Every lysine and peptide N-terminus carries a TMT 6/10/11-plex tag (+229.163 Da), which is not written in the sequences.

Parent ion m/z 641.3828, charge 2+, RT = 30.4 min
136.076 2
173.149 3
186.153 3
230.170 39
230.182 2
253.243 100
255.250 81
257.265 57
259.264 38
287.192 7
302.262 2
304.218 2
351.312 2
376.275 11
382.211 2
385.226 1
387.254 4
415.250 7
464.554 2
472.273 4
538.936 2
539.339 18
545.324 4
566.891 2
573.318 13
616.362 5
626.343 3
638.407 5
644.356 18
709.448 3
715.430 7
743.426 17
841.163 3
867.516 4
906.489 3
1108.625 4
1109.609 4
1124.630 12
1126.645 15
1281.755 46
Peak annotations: 376.275 = y1; 539.339 = y2; 638.407 = y3; 709.448 = y4; 867.516 = y6; 287.192 = b1; 415.250 = b2; 472.273 = b3; 573.318 = b4; 644.356 = b5; 743.426 = b6; 906.489 = b7; 626.343 = b5-H2O; 387.254 = a2; 545.324 = a4; 616.362 = a5; 715.430 = a6; 1281.755 = precursor; 136.076 = imm(Y); 230.170 = cleaved tag
Peptide matches:
- GQGTAVYK [99%]
PTMs: only the fixed ones | Formula: C52[13C]8H98N12[15N]2O16 | Theoretical neutral mass: 1280.7494 Da | Error: +1.3 ppm | Matched intensity: 39% | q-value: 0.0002 | Protein: Inosine-5'-monophosphate dehydrogenase (KIW84_032991, A0A9D4XX99) | Order not shown by the fragments: none

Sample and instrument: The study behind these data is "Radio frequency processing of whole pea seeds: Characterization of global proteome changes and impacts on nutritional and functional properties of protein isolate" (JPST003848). Sample: Lathyrus oleraceus subsp. oleraceus. Recorded for this sample: material: seed protein isolate. Proteolysis was carried out with trypsin. Tandem mass spectra were obtained on Q Exactive.